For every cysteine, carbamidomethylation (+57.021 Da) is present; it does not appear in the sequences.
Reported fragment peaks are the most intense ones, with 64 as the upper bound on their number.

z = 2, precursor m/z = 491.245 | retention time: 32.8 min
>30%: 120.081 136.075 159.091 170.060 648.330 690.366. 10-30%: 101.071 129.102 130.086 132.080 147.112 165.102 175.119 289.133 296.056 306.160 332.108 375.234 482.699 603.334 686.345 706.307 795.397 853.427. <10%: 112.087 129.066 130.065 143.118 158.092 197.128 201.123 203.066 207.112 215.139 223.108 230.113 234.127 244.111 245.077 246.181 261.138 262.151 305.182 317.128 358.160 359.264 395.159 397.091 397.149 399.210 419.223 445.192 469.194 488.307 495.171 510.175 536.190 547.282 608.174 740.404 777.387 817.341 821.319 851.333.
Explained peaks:
| m/z | ion |
|---|---|
| 147.11 | y1 |
| 305.18 | y3 |
| 419.22 | y4 |
| 547.28 | y5 |
| 648.33 | y6 |
| 795.40 | y7 |
| 129.10 | y1-18 |
| 130.09 | y1-17 |
| 201.12 | y2-17 |
| 777.39 | y7-18 |
| 306.16 | a2 |
| 101.07 | immonium Q |
| 120.08 | immonium F |
| 159.09 | immonium W |
Best match: WFTQNSAK
How sure: 99%
Close rivals: none
Modified residues: none
Chemical formula: C45H64N12O13
Monoisotopic mass: 980.4716 Da
Matched intensity: 31%
Backbone bonds with an ion: 6 of 7
Neutral mass: 980.475 Da
Order not fixed by the main ion series: S6-A7

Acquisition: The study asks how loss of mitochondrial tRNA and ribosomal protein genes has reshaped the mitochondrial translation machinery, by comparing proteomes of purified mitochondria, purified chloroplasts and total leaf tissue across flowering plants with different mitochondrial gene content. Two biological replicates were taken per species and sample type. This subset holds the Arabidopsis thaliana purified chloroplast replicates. Proteins were cut into peptides with trypsin. Tandem mass spectra were obtained on Q Exactive HF by means of HCD fragmentation.